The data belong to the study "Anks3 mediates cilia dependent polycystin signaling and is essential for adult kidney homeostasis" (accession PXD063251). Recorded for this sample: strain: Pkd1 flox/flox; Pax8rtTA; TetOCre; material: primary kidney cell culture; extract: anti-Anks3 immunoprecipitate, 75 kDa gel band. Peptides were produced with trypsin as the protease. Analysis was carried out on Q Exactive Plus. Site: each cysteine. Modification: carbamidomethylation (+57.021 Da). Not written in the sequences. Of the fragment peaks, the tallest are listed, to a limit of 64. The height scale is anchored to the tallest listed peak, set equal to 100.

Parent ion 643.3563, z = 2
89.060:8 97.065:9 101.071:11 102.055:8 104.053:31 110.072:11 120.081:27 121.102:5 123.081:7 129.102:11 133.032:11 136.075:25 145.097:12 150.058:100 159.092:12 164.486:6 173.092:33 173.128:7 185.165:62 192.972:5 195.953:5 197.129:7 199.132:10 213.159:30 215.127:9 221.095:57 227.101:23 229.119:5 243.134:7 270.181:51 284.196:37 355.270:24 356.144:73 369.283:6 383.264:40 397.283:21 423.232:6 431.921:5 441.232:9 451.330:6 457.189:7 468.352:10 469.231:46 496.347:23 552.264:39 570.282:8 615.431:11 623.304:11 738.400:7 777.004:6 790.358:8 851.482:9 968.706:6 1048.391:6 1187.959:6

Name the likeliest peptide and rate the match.
VLGLLPEEITAM [0.99]

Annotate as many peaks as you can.
Imm-E (102.06) | Imm-M (104.05) | y1 (150.06) | a2 (185.17) | b2 (213.16) | y2 (221.10) | b3 (270.18) | int LGL (284.20) | a4 (355.27) | int PEE (356.14) | b4 (383.26) | int LGLL (397.28) | a5 (468.35) | int LPEE (469.23) | b5 (496.35) | y7 (790.36) | b8 (851.48)

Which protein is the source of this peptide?
Myosin-14 (Myh14, Q6URW6), residues 358 to 369.

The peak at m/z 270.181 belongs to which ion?
The peak at m/z 270.181 is the ion b3, which here means the first 3 residues (VLG), charge 1+.